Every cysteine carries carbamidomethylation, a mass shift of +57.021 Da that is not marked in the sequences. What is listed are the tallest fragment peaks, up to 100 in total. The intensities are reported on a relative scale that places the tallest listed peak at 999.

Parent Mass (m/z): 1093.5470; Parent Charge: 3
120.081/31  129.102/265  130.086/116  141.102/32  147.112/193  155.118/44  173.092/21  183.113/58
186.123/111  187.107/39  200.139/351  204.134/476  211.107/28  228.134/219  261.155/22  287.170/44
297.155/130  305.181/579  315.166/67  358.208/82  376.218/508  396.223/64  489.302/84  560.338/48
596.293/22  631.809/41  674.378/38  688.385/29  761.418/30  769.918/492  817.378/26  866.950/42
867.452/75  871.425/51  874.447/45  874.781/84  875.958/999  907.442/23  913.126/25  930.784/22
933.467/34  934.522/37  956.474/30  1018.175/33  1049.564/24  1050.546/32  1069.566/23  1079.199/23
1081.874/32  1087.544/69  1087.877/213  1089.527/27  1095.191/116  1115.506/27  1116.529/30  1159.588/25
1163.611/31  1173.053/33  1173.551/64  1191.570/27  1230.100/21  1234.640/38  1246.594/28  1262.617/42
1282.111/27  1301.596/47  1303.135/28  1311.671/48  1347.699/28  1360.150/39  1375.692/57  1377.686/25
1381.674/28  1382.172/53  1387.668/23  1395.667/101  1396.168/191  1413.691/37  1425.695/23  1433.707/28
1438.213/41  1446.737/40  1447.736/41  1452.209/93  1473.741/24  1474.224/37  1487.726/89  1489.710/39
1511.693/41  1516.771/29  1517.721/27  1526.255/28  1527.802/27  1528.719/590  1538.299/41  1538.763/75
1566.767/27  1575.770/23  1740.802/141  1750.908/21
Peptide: NLSVEDAARLSQEDPDYGIRDLFNAIATGK
Certainty: 98%
Other candidates: -
Modifications: none
Calculated monoisotopic mass: 3277.6215 Da
Mass error: -0.7 ppm
Bond coverage: 17 of 29
Source protein: Catalase (CAT, P04040)
Residues: 244-273
Species: Homo sapiens
Precursor neutral mass: 3277.619 Da
Order not shown by the fragments: N1-L2, V4-R9, S11-E13, P15-D16, G18-R20, L22-F23
Fragment ions: 147.112 [y(1)], 204.134 [y(2)], 305.181 [y(3)], 376.218 [y(4)], 489.302 [y(5)], 560.338 [y(6)], 674.378 [y(7)], 1049.564 [y(10)], 688.385 [y(13)++], 769.918 [y(14)++], 1750.908 [y(16)], 875.958 [y(16)++], 933.467 [y(17)++], 1526.255 [y(28)++], 228.134 [b(2)], 315.166 [b(3)], 956.474 [b(9)], 1069.566 [b(10)], 1413.691 [b(13)], 1528.719 [b(14)], 1740.802 [b(16)], 1173.053 [b(21)++], 1303.135 [b(23)++], 1360.150 [b(24)++], 1395.667 [b(25)++], 1452.209 [b(26)++], 1487.726 [b(27)++], 1566.767 [b(29)++], 129.102 [y(1)-H2O], 130.086 [y(1)-NH3], 186.123 [y(2)-H2O], 187.107 [y(2)-NH3], 358.208 [y(4)-H2O], 866.950 [y(16)-H2O++], 867.452 [y(16)-NH3++], 1473.741 [y(27)-H2O++], 1474.224 [y(27)-NH3++], 211.107 [b(2)-NH3], 297.155 [b(3)-H2O], 396.223 [b(4)-H2O], 1511.693 [b(14)-NH3], 200.139 [a(2)], 287.170 [a(3)], 1087.544 [precursor-H2O+++], 1087.877 [precursor-NH3+++], 173.092 [internal-AT], 120.081 [imm(F)], 1173.551 [b(21)++ iso1], 1396.168 [b(25)++ iso1]

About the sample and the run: The biological source of the sample is Homo sapiens. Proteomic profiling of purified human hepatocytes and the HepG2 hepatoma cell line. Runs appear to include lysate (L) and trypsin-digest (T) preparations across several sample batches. Conditions of this sample: method: Q Exactive, LC-MS/MS. Protease: trypsin. Tandem mass spectra were obtained by HCD.